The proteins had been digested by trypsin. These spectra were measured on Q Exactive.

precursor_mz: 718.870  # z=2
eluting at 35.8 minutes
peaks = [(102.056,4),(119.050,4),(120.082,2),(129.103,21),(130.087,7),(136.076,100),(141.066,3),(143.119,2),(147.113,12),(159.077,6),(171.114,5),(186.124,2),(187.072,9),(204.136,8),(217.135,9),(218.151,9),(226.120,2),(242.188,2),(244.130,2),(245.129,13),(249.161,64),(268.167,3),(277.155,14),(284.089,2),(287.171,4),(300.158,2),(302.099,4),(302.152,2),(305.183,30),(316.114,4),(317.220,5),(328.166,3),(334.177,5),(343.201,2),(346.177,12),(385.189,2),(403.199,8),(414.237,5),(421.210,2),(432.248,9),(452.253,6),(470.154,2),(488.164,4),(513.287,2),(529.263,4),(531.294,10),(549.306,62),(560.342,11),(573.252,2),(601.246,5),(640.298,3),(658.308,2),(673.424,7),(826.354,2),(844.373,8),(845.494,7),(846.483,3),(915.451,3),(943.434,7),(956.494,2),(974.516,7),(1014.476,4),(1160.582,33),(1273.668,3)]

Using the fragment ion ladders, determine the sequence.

Precursor at m/z 718.870 and 2+, hence neutral mass 1435.725 Da.

Start at 19.018 (water plus a proton) and follow the y series from the C-terminus:
y1 147.113: +128.095 = K
y2 218.151: +71.038 = A
y3 317.220: +99.069 = V
y4 432.248: +115.028 = D
y5 560.342: +128.094 = K
y6 673.424: +113.082 = L/I
y ion 974.516: +301.092 = perhaps D + W (order unknown)
y ion 1160.582: +186.066 = perhaps W, or A + D, or E + G (order unknown)
y ion 1273.668: +113.086 = L/I
Mass difference, last y ion to MH+: 163.06 = Y

Series: b; read from: N-terminus; start: a proton (1.007):
b2 277.155: +276.148 = perhaps L/I + Y (order unknown)
b3 334.177: +57.022 = G

From b 334.177, y 974.516 and the neutral mass: 129.05 = E

Combined: YLGE<gap 301.092>LKDVAK. These steps give only the mass of each gap. L stands for leucine or isoleucine, which have the same mass.

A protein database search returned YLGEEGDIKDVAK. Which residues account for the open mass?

EGD weighs 301.091, for the gap of 301.092.
Peptide mass: 1435.719 Da (calculated).

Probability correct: 0.99
Peak labels: 102.06 = imm. E, 129.10 = y1-H2O, 130.09 = y1-NH3, 136.08 = imm. Y, 143.12 = internal-LG-CO, 147.11 = y1, 159.08 = internal-GE-CO, 171.11 = internal-LG, 187.07 = internal-GE, 218.15 = y2, 242.19 = internal-IK, 244.13 = internal-KD, 249.16 = a2, 277.16 = b2, 284.09 = internal-EGD-H2O, 300.16 = internal-LGE, 302.10 = internal-EGD, 316.11 = internal-GEE, 317.22 = y3, 334.18 = b3, 343.20 = internal-KDV, 414.24 = y4-H2O, 432.25 = y4, 560.34 = y5, 673.42 = y6, 974.52 = y9, 1160.58 = y11, 1273.67 = y12